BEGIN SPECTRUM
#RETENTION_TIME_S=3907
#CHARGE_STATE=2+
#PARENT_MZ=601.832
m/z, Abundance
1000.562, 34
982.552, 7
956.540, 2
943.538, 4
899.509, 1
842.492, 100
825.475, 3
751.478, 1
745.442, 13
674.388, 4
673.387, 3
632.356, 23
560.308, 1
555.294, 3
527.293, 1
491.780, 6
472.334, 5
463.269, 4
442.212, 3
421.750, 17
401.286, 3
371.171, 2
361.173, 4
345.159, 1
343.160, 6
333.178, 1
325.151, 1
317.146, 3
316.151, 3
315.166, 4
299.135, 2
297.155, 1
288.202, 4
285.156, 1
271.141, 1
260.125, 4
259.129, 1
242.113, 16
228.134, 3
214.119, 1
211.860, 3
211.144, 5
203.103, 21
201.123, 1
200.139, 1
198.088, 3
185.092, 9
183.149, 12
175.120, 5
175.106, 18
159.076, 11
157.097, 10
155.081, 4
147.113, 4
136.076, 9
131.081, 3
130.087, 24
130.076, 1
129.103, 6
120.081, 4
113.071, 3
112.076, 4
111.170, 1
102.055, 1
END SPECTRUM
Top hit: TTGTPLC[Carbamidomethyl]AIIR
Confidence: 0.99
Mods: carbamidomethylation on C7
Monoisotopic mass: 1201.6489 Da
Share of listed intensity explained: 73%
Cleavages seen: 8 of 10
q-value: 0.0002
Residues the ladder does not order: C7-A8
Labelled peaks: TG-CO internal (131.081) | TG internal (159.076) | a(2) (175.106) | y(1) (175.120) | PL-CO internal (183.149) | b(2)-H2O (185.092) | b(2) (203.103) | PL internal (211.144) | b(3)-H2O (242.113) | b(3) (260.125) | y(2) (288.202) | a(4) (333.178) | b(4)-H2O (343.160) | LC[Carbamidomethyl]A internal (345.159) | b(4) (361.173) | y(3) (401.286) | y(7)^2 (421.750) | PLC[Carbamidomethyl]A internal (442.212) | y(8)-H2O^2 (463.269) | y(9)-H2O^2 (491.780) | PLC[Carbamidomethyl]AI internal (555.294) | y(5) (632.356) | y(6) (745.442) | y(7) (842.492) | y(8) (943.538) | y(9)-H2O (982.552) | y(9) (1000.562)

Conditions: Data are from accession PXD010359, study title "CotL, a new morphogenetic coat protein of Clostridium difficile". The sample under study is from Clostridioides difficile 630. The sample: strain: 630; material: spores; extract: total spore proteins, urea 8 M. Peptides were produced with trypsin as the protease. Instrument used: Q Exactive HF. Fragmentation used: HCD.